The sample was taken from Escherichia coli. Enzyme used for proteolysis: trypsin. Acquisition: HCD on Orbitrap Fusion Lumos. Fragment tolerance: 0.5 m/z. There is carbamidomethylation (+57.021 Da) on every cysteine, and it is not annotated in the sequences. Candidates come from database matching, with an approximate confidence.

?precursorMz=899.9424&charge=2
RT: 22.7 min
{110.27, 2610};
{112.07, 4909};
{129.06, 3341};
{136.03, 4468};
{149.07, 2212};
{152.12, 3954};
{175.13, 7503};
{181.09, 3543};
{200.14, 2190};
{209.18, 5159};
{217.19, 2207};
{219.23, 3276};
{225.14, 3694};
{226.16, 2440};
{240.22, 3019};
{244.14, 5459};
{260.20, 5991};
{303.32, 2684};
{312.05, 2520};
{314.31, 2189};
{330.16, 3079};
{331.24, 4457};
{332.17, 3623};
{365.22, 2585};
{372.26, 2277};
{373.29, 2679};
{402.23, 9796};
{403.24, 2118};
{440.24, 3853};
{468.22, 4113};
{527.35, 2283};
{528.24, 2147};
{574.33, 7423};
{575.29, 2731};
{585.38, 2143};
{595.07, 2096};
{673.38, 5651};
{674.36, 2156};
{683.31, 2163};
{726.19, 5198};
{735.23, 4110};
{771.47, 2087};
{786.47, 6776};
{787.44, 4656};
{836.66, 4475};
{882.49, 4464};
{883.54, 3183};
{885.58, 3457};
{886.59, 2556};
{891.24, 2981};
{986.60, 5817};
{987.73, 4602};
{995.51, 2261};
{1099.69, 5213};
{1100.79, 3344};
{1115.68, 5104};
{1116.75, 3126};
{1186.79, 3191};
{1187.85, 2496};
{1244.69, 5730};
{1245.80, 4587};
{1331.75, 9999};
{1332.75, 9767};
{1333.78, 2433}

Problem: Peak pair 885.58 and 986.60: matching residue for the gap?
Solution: The residue matching the gap of 101.02 is threonine (T), residue mass 101.05.

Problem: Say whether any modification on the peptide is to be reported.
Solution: Modifications to report: none.

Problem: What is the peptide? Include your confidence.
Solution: MQAHSEETVIVGDNLR 99%

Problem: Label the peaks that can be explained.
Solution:
110.27	imm. H
175.13	y1
260.20	b2
303.32	a3
331.24	b3
402.23	y3
403.24	y3 isotope
440.24	a4
468.22	b4
527.35	a5
574.33	y5
575.29	y5 isotope
673.38	y6
674.36	y6 isotope
786.47	y7
885.58	y8
891.24	prec-18^2
986.60	y9
987.73	y9 isotope
995.51	b9-18
1115.68	y10
1116.75	y10 isotope
1244.69	y11
1245.80	y11 isotope
1331.75	y12
1332.75	y12 isotope

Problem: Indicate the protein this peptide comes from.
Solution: Ribonucleotide monophosphatase NagD (nagD, P0AF25), residues 189 to 204.

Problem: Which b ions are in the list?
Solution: b2, b3 and b4.